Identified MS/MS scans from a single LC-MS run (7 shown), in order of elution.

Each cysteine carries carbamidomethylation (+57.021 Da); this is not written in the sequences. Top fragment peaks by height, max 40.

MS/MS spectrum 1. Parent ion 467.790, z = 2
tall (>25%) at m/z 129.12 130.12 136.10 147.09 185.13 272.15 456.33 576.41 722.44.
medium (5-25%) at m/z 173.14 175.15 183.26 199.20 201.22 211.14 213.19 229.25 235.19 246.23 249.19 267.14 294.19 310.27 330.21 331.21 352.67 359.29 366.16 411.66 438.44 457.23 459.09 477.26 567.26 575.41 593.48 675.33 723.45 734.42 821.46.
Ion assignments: 147.09 y1 +K, 246.23 y2 +V, 359.29 y3 +L, 456.33 y4 +P, 593.48 y5 +H, 722.44 y6 +E, 821.46 y7 +V, 213.19 b2 +LV, 576.41 b5 +EHP, 129.12 y1-H2O, 229.25 y2-NH3, 575.41 y5-H2O, 185.13 a2, 459.09 p-H2O(2+), 457.23 y4 13C, 723.45 y6 13C
Proposed peptide: LVEHPLVK
Certainty: 0.99
Also possible: none close
Mods: none
Calculated monoisotopic mass: 933.5648 Da
Matched intensity: 57%
Species: Mycolicibacterium smegmatis
Neutral mass: 933.565 Da

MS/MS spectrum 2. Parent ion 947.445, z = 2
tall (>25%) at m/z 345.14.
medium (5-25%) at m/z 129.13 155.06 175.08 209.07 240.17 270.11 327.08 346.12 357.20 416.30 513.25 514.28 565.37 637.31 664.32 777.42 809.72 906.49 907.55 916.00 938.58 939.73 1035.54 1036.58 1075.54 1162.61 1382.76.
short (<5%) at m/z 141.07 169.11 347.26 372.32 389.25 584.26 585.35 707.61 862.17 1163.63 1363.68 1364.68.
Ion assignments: 345.14 y4, 416.30 y5 +A, 513.25 y6 +P, 584.26 y7 +A, 209.07 b2 +HA, 565.37 b6, 664.32 b7 +V, 777.42 b8 +L, 906.49 b9 +E, 1035.54 b10 +E, 327.08 y4-H2O, 1363.68 b14-H2O, 938.58 p-H2O(2+), 514.28 y6 13C, 907.55 b9 13C
Proposed peptide: HAVAEGVLEESSTAPAPGDG
Certainty: 0.99
Also possible: none close
Mods: none
Calculated monoisotopic mass: 1892.8752 Da
Matched intensity: 54%
Species: Mycolicibacterium smegmatis
Neutral mass: 1892.875 Da

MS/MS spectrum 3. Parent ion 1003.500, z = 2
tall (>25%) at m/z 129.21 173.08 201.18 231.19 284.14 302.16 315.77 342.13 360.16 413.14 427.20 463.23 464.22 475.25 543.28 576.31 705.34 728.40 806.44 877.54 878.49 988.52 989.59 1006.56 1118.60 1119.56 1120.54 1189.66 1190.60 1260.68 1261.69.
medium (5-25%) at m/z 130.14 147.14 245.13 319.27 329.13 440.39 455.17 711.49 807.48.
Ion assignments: 147.14 y1 +K, 319.27 y3 +AT, 463.23 y5 +GS, 576.31 y6 +L, 705.34 y7 +E, 806.44 y8 +T, 877.54 y9 +A, 1118.60 y11 +IQ, 1189.66 y12 +A, 1260.68 y13 +A, 201.18 b2 +SL, 302.16 b3 +T, 129.21 y1-H2O, 988.52 y10-NH3, 284.14 b3-H2O, 413.14 b4-H2O, 728.40 b7-H2O, 173.08 a2, 464.22 y5 13C, 807.48 y8 13C, 878.49 y9 13C, 1190.60 y12 13C, 1261.69 y13 13C
Proposed peptide: SLTEEDAAAIQATELGSATK
Certainty: 0.99
Also possible: none close
Mods: none
Calculated monoisotopic mass: 2004.9851 Da
Matched intensity: 66%
Species: Mycolicibacterium smegmatis
Neutral mass: 2004.985 Da

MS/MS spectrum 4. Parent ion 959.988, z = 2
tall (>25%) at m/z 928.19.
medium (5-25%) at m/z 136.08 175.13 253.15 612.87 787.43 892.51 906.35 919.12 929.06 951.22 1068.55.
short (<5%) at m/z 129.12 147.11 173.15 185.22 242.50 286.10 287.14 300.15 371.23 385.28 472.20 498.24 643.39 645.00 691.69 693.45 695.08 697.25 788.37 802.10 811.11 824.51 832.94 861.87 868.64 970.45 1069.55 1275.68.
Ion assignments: 787.43 y7, 385.28 b3 +LRD, 498.24 b4 +L, 173.15 y2-H2O, 253.15 b2-NH3, 906.35 b15-H2O(2+), 951.22 p-H2O(2+), 788.37 y7 13C
Proposed peptide: LRDLM(ox)SWVDRPITETA
Certainty: 0.90
Also possible: none close
Mods: oxidation on M5
Calculated monoisotopic mass: 1917.9618 Da
Matched intensity: 17%
Species: Mycolicibacterium smegmatis
Neutral mass: 1917.961 Da

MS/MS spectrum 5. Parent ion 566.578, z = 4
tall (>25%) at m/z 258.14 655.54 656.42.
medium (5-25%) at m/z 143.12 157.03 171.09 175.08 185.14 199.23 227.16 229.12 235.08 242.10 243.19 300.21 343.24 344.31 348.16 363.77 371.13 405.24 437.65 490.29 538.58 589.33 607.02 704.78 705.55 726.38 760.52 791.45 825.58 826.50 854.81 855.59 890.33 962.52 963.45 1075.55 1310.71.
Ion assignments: 175.08 y1 +R, 726.38 y6, 363.77 y6(2+), 825.58 y7 +V, 791.45 y14(2+), 890.33 y16(2+) +TP, 371.13 b4, 157.03 y1-H2O, 760.52 b15-H2O(2+), 343.24 a4, 826.50 y7 13C
Proposed peptide: GTLVNTPPETLITTVLPEIVR
Certainty: 0.90
Also possible: SGLIIAGLEVPHLHVHVFPAR at M+1 - 0.05
More than one sequence is compatible with the scan.
Mods: none
Calculated monoisotopic mass: 2262.2835 Da
Matched intensity: 24%
Neutral mass: 2262.283 Da

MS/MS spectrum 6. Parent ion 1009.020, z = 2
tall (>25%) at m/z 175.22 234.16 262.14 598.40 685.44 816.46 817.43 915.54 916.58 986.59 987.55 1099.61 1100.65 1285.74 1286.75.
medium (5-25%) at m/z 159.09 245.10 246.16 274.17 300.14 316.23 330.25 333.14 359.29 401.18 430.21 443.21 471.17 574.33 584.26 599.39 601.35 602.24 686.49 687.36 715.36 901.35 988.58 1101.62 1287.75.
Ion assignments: 175.22 y1 +R, 246.16 y2 +A, 359.29 y3 +L, 430.21 y4 +A, 598.40 y6 +PA, 685.44 y7 +S, 816.46 y8 +M, 915.54 y9 +V, 986.59 y10 +A, 1099.61 y11 +L, 1285.74 y12 +W, 262.14 b2 +NF, 333.14 b3 +A, 245.10 b2-NH3, 316.23 b3-NH3, 601.35 b7-H2O, 602.24 b7-NH3, 715.36 b8-NH3, 901.35 b9-NH3, 234.16 a2, 159.09 imm. W, 599.39 y6 13C, 686.49 y7 13C, 817.43 y8 13C, 916.58 y9 13C, 987.55 y10 13C, 1100.65 y11 13C
Proposed peptide: NFAGDGGLWLAVMSPAALAR
Certainty: 0.99
Also possible: none close
Mods: none
Calculated monoisotopic mass: 2016.0251 Da
Matched intensity: 84%
Species: Mycolicibacterium smegmatis
Neutral mass: 2016.025 Da

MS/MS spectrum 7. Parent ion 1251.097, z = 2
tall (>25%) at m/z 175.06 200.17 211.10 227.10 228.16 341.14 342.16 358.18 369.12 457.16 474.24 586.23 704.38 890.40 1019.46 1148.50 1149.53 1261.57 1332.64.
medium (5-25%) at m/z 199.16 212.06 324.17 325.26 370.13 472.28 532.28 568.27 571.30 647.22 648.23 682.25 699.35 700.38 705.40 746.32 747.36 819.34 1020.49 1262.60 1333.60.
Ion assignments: 175.06 y1 +R, 474.24 y3 +WL, 704.38 y5 +TE, 819.34 y6 +D, 890.40 y7 +A, 1019.46 y8 +E, 1148.50 y9 +E, 1261.57 y10 +L, 1332.64 y11 +A, 228.16 b2 +NL, 342.16 b3 +N, 568.27 b5 +PE, 699.35 b6 +M, 457.16 y3-NH3, 586.23 y4-NH3, 211.10 b2-NH3, 324.17 b3-H2O, 325.26 b3-NH3, 682.25 b6-NH3, 200.17 a2, 705.40 y5 13C, 1020.49 y8 13C, 1149.53 y9 13C, 1262.60 y10 13C, 1333.60 y11 13C
Proposed peptide: NLNPEMVEIEALEEADTEWLR
Certainty: 0.99
Also possible: none close
Mods: none
Calculated monoisotopic mass: 2500.1792 Da
Matched intensity: 65%
Neutral mass: 2500.179 Da

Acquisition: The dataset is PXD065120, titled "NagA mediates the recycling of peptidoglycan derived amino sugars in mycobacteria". Species of origin: Mycolicibacterium smegmatis. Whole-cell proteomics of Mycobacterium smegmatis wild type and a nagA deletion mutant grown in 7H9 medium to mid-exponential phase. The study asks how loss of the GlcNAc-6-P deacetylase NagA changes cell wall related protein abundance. The sample: material: whole cells; medium: Middlebrook 7H9; time: mid-exponential phase (OD600 0.8); genotype: nagA deletion mutant. Proteolysis: trypsin. Instrument | Orbitrap Fusion. Expect fragment mass errors of up to 0.5 m/z.